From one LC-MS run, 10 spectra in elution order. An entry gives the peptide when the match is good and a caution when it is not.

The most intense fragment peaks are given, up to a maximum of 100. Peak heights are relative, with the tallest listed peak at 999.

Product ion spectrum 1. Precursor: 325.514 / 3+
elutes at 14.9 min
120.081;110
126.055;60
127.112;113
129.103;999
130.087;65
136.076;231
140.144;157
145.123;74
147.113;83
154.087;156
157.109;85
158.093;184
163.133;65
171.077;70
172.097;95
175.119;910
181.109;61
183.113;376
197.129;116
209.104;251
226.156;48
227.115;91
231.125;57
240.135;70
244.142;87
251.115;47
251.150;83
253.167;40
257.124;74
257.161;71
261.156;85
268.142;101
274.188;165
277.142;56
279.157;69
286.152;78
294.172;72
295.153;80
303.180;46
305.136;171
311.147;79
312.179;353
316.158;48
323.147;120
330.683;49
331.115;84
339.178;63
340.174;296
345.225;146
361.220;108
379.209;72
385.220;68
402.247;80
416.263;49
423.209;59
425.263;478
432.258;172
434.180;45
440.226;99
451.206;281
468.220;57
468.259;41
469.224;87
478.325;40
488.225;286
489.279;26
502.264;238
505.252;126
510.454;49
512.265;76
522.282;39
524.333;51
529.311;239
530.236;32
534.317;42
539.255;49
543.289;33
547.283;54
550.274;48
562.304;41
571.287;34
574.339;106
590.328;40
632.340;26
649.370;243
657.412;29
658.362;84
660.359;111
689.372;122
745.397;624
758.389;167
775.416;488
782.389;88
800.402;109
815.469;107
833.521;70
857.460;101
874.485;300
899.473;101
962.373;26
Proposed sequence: HANQVIHR [very strong]
Fragment assignments: y1 = 175.119 | y3 = 425.263 | y2 = 312.179 | b4 = 451.206 | b2 = 209.104 | y1-NH3 = 158.093 | b3-H2O = 305.136 | b3 = 323.147 | y1-H2O = 157.109 | a3 = 295.153 | a2 = 181.109 | a4 = 423.209 | y4 = 524.333 | b5 = 550.274 | b4-NH3 = 434.180 | a5 = 522.282

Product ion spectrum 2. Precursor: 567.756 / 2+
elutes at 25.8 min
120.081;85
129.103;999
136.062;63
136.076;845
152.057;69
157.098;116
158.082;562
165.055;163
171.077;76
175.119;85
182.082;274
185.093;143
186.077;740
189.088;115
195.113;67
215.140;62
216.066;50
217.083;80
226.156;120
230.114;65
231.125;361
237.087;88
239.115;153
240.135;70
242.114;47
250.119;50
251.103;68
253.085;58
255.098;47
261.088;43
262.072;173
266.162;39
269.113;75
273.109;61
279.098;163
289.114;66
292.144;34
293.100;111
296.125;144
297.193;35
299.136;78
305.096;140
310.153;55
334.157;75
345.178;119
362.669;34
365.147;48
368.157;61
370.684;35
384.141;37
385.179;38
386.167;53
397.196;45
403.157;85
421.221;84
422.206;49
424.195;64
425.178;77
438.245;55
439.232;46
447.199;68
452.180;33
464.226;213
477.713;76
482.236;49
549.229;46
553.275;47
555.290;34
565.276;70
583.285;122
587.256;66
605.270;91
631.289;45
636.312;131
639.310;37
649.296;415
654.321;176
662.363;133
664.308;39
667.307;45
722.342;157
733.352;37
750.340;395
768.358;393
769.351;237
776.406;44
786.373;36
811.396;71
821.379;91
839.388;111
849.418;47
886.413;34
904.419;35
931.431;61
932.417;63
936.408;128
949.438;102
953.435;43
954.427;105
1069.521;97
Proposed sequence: no peptide assigned

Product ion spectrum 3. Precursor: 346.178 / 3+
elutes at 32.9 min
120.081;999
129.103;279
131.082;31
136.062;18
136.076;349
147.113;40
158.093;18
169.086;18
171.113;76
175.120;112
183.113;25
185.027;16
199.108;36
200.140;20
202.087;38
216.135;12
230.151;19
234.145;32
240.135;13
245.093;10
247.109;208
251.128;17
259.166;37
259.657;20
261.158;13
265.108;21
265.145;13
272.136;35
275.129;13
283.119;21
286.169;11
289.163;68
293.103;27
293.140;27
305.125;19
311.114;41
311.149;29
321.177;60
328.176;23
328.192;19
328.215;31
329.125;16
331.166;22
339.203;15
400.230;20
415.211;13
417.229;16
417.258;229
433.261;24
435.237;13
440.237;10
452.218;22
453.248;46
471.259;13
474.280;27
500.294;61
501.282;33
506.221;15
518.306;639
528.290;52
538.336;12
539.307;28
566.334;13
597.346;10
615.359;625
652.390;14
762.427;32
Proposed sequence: no reliable match

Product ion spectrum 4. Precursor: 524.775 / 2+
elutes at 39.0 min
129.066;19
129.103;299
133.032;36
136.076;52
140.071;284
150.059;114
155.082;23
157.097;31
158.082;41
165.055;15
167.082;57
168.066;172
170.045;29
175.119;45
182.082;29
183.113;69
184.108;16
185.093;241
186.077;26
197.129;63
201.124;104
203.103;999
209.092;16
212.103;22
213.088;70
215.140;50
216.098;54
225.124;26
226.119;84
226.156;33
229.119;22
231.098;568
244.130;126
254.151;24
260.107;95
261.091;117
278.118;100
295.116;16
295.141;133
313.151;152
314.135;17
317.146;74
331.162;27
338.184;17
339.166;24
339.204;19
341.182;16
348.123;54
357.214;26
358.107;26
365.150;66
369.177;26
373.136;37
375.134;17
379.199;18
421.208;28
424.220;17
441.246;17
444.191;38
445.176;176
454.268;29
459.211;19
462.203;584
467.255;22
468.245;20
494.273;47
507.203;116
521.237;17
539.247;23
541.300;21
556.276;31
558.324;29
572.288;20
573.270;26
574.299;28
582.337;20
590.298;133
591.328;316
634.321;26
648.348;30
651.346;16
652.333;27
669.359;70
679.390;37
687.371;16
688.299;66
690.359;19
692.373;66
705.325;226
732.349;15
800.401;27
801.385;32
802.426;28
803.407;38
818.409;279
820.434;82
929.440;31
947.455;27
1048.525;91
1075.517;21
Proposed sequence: EVQTPGVYR [strong]
Fragment assignments: y5 = 591.328 | a2 = 201.124 | y7 = 820.434 | y6 = 692.373 | Imm-Y = 136.076 | y4 = 494.273 | y1 = 175.119 | y7-NH3 = 803.407 | y5-NH3 = 574.299 | y7-H2O = 802.426 | b3-H2O = 339.166 | b2 = 229.119 | y2 = 338.184

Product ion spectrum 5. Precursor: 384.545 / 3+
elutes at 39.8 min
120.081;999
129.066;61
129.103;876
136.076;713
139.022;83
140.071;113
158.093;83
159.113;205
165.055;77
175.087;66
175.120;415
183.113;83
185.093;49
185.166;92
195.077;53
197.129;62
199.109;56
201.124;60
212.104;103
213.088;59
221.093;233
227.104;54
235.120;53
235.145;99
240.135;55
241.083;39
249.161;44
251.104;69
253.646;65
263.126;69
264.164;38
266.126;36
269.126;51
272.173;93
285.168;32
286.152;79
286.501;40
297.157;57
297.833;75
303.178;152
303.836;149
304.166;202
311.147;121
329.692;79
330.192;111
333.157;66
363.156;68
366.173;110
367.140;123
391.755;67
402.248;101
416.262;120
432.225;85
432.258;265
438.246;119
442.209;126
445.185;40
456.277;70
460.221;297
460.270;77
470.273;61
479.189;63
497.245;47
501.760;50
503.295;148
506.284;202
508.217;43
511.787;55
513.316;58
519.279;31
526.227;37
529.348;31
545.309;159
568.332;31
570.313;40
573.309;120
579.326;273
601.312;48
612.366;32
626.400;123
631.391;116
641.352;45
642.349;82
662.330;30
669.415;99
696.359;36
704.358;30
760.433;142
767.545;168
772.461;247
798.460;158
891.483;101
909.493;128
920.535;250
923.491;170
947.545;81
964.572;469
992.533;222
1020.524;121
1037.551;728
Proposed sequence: none found

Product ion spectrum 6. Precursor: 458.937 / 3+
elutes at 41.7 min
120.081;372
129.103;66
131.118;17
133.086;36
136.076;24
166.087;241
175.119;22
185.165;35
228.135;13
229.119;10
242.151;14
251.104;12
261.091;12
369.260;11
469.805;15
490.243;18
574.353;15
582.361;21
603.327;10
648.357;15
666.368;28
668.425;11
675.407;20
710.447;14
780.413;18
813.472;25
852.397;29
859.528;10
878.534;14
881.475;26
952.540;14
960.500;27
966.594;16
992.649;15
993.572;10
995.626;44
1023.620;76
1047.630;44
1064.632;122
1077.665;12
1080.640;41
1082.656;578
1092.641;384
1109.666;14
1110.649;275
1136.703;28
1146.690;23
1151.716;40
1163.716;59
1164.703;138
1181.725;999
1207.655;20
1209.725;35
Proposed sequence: VIRGQRKGAGSVF [strong]
Fragment assignments: a12 = 1181.725 | a11 = 1082.656 | b11-H2O = 1092.641 | Imm-F = 120.081 | b11 = 1110.649 | y1 = 166.087 | b10 = 1023.620 | a10 = 995.626 | b12 = 1209.725 | a2 = 185.165 | b9 = 966.594 | b6 = 710.447 | b8-NH3 = 878.534 | b3 = 369.260

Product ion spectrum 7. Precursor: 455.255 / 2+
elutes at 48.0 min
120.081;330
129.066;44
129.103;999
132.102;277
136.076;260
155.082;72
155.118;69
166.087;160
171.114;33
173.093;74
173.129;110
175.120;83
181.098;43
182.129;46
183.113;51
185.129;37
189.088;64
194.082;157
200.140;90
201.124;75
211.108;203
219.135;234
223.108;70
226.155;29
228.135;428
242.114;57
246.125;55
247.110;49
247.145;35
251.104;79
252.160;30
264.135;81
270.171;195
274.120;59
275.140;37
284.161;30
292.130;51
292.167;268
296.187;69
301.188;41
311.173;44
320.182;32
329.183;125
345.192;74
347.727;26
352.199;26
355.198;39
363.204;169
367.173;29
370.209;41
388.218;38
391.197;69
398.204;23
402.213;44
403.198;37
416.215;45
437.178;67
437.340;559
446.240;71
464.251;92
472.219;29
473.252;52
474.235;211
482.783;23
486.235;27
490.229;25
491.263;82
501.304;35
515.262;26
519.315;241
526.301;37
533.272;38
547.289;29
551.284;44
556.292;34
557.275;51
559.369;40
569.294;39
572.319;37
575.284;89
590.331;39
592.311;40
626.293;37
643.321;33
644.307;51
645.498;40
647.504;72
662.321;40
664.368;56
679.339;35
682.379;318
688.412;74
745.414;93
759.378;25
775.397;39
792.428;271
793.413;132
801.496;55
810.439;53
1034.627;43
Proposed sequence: VQYKATSL [strong]
Fragment assignments: b2 = 228.135 | y6 = 682.379 | y1 = 132.102 | y7-H2O = 792.428 | Imm-Y = 136.076 | y5 = 519.315 | y2 = 219.135 | b2-NH3 = 211.108 | a3 = 363.204 | y7-NH3 = 793.413 | int(YKAT) = 464.251 | a2 = 200.140 | int(QYKA) = 491.263 | y2-H2O = 201.124 | b3 = 391.197 | y6-H2O = 664.368 | y7 = 810.439 | int(KAT) = 301.188 | b5 = 590.331 | int(KATS) = 388.218 | b5-H2O = 572.319 | y5-H2O = 501.304 | y3 = 320.182

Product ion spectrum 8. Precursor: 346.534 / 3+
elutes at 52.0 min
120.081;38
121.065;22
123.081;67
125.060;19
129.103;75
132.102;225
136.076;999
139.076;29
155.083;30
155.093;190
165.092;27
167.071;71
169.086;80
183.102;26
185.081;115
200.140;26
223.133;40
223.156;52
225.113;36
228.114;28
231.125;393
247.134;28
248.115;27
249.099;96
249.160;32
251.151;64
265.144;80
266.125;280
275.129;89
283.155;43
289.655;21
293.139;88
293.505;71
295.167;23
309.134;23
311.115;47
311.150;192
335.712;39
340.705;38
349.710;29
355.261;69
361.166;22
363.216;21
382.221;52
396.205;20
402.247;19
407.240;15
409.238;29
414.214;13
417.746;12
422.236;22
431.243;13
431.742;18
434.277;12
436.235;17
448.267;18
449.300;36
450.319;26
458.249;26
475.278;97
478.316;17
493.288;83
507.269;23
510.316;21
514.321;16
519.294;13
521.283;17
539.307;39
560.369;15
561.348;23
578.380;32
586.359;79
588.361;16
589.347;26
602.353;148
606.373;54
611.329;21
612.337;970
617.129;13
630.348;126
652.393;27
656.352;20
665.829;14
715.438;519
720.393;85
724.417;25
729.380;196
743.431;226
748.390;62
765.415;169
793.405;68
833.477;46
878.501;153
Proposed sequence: HQVKHLYI [strong]
Fragment assignments: Imm-Y = 136.076 | b5-H2O = 612.337 | a6 = 715.438 | b2 = 266.125 | b6 = 743.431 | y1 = 132.102 | a5 = 602.353 | b5 = 630.348 | b4-H2O = 475.278 | b2-NH3 = 249.099 | b4 = 493.288 | int(HL) = 251.151 | int(HL-CO) = 223.156 | b2-H2O = 248.115 | b3 2+ = 183.102 | y2 = 295.167 | b6-H2O 2+ = 363.216 | int(VKHL) = 478.316 | int(HLY) = 414.214

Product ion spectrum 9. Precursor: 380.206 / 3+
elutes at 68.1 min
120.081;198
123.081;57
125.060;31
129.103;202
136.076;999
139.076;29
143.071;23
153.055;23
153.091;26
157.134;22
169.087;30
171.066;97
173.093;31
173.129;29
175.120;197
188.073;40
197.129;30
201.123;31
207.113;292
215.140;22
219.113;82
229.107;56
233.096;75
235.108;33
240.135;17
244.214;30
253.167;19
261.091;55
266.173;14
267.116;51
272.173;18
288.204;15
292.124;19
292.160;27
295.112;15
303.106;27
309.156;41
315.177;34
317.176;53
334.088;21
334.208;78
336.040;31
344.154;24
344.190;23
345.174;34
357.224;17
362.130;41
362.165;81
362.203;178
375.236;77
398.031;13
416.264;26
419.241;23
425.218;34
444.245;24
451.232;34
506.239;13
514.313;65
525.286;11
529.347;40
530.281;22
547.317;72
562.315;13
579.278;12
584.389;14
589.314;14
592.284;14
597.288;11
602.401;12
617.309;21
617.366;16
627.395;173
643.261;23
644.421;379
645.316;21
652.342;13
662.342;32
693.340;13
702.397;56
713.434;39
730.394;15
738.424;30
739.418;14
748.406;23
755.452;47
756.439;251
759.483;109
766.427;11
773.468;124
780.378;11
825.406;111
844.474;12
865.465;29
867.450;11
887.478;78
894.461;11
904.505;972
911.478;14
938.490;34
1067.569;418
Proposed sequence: AYMELRSLR [strong]
Fragment assignments: Imm-Y = 136.076 | y7 = 904.505 | y8 = 1067.569 | y5 = 644.421 | a2 = 207.113 | y6-NH3 = 756.439 | y1 = 175.120 | y5-NH3 = 627.395 | y6 = 773.468 | y7-NH3 = 887.478 | y3 = 375.236 | int(ME-CO) = 233.096 | y4-NH3 = 514.313 | int(ME) = 261.091 | int(YM-CO) = 267.116 | y6-H2O = 755.452 | b2 = 235.108 | int(SL) = 201.123 | int(SL-CO) = 173.129 | y7-NH3 2+ = 444.245 | int(MELR) = 530.281 | y3-H2O = 357.224 | y2 = 288.204 | int(YM) = 295.112 | y4 2+ = 266.173 | y8-H2O 2+ = 525.286

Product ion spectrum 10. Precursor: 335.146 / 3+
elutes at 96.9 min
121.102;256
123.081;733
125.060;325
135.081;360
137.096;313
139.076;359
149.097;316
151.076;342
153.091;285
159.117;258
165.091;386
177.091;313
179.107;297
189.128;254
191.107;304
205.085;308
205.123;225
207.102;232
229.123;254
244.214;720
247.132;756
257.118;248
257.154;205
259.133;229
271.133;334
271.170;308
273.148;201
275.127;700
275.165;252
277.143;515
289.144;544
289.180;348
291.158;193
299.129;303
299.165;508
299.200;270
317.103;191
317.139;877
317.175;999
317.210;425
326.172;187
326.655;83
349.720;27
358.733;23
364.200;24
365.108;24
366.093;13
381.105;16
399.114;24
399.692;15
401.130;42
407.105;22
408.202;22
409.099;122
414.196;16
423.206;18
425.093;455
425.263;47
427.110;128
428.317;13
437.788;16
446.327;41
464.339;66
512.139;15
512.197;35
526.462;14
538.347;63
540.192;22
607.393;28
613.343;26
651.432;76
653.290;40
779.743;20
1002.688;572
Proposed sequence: no peptide assigned

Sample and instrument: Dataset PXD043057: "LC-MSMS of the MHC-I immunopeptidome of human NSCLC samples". In terms of species, the sample is from Homo sapiens. Conditions of this sample: material: lung tumor tissue; clinical group: non-small cell lung carcinoma; extract: MHC class I immunoprecipitation (W6/32), eluted peptides. Digestion enzyme: none used. Which instrument? orbitrap.